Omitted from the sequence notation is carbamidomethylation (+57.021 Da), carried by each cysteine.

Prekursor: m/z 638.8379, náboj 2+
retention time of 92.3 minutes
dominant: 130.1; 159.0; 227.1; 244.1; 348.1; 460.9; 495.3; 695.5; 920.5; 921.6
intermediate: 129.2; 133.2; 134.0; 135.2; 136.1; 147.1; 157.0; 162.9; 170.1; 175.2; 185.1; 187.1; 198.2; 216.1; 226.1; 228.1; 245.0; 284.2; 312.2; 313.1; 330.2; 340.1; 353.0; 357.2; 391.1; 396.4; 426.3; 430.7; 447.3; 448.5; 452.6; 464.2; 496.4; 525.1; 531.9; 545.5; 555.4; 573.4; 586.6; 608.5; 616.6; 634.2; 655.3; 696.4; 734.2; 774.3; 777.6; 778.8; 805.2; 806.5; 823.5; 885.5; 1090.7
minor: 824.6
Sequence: WGLPQSLFGGSK, probability 0.99
Modifications: none
Calculated mass: 1275.6612 Da
Matched intensity: 60%
Protein's organism: Fusarium oxysporum
Precursor neutral mass: 1275.661 Da
Order not shown by the fragments: F8-S11
Marked peaks:
y(1)-H2O	129.2
y(1)-NH3	130.1
y(1)	147.1
a(2)	216.1
b(2)-H2O	226.1
b(2)	244.1
y(4)-H2O	330.2
y(4) or y(7) 2+	348.1
b(3)	357.2
a(4)	426.3
y(9) 2+	460.9
y(5)	495.3
y(5) M+1	496.4
y(6)	608.5
y(7)	695.5
y(7) M+1	696.4
y(8)-NH3	806.5
y(8)	823.5
y(8) M+1	824.6
y(9)	920.5
y(9) M+1	921.6
y(11)	1090.7

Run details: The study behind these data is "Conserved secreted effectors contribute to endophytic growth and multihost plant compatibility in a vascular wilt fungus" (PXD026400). The sample material stems from Fusarium oxysporum f. sp. lycopersici 4287. Protease: trypsin. Instrument for these spectra: LTQ Orbitrap Elite. MS2 resolution: low (0.5 m/z tolerance).